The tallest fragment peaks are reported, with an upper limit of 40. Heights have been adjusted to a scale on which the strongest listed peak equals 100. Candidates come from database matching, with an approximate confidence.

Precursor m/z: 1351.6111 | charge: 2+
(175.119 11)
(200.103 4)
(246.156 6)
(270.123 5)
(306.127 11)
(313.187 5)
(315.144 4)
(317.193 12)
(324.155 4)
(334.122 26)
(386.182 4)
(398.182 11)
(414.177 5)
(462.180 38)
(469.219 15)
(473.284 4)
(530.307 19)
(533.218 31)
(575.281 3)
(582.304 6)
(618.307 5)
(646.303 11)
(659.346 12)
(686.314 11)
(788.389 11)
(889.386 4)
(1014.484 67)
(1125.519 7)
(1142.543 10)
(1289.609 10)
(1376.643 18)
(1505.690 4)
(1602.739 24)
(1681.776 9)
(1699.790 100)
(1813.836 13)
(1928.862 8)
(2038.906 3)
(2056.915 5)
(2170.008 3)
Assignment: M(+15.99)WQALQDNPPESFQPEEEGGVAAR, 0.98
PTMs: oxidation on M1
Theoretical neutral mass: 2701.2078 Da
Bonds covered: 20 of 23
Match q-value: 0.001
Measured neutral mass: 2701.208 Da
Order taken from the database: M1-W2, P15-E16, G20-V21
What each peak is:
- y1, 175.119
- int QA, 200.103
- y2, 246.156
- b2-CH4SO, 270.123
- a2, 306.127
- int QAL, 313.187
- int WQ, 315.144
- y3, 317.193
- int PPE, 324.155
- b2, 334.122
- int WQA, 386.182
- b3-CH4SO, 398.182
- b3, 462.180
- b4-CH4SO, 469.219
- y5, 473.284
- y6, 530.307
- b4, 533.218
- b5-CH4SO, 582.304
- a5, 618.307
- b5, 646.303
- y7, 659.346
- int PPESFQ, 686.314
- y8, 788.389
- b7, 889.386
- y10, 1014.484
- y11-NH3, 1125.519
- y11, 1142.543
- y12, 1289.609
- y13, 1376.643
- y14, 1505.690
- y15, 1602.739
- y16-H2O, 1681.776
- y16, 1699.790
- y17, 1813.836
- y18, 1928.862
- y19-H2O, 2038.906
- y19, 2056.915
- y20, 2170.008

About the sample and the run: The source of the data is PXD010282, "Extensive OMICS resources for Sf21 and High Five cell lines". Species in the dataset: Spodoptera frugiperda and Trichoplusia ni. Recorded for this sample: strain: Sf21; material: cells; extract: tryptic peptides, high pH reversed-phase prefractionated; method: MaxQuant Andromeda peak list, HCD FTMS. The protease used was trypsin. The peak lists were processed by MaxQuant, which moves fragments of known charge to their 1+ m/z.